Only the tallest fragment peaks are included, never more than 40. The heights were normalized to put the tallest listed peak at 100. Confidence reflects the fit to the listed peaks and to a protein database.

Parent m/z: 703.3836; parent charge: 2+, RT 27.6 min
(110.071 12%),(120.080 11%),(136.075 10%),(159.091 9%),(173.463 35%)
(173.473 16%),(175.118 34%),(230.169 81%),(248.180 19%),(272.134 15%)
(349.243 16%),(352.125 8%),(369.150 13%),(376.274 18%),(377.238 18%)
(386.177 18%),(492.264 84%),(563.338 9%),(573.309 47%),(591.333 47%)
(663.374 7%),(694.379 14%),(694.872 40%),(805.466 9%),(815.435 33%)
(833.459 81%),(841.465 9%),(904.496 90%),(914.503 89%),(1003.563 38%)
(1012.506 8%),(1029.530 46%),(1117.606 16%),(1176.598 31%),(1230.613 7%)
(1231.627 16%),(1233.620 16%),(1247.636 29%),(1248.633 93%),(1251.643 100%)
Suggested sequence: (+229.16)-FDVLEAVNNR
Match probability: 99%
Share of listed intensity explained: 65%; Source protein: Uncharacterized protein (CTHT_0071080, G0SFJ7)
Fragment annotation:
y1	175.118
y5	573.309
y7	815.435
y8	914.503
y9	1029.530
b1	377.238
b2	492.264
b3	591.333
b5	833.459
b6	904.496
b7	1003.563
b8	1117.606
y2-NH3	272.134
y3-NH3	386.177
y9-NH3	1012.506
a1	349.243
a3	563.338
a5	805.466
parent-H2O^2	694.379
parent-NH3^2	694.872
imm(F)	120.080
whole tag	230.169

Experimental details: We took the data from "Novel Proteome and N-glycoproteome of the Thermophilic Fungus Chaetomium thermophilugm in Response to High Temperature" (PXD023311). This sample is of Thermochaetoides thermophila origin. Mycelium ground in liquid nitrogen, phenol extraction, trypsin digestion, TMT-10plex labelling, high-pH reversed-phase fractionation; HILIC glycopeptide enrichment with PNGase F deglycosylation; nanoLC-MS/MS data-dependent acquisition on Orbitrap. Experimental condition: strain: CGMCC 3.17990; material: mycelium; medium: CCM medium; time: 3 days growth; temperature: 30, 50 and 55 °C mixed in one TMT set; fraction: 6. The digesting enzyme was trypsin. Instrument: Q Exactive Plus (fragmentation by HCD).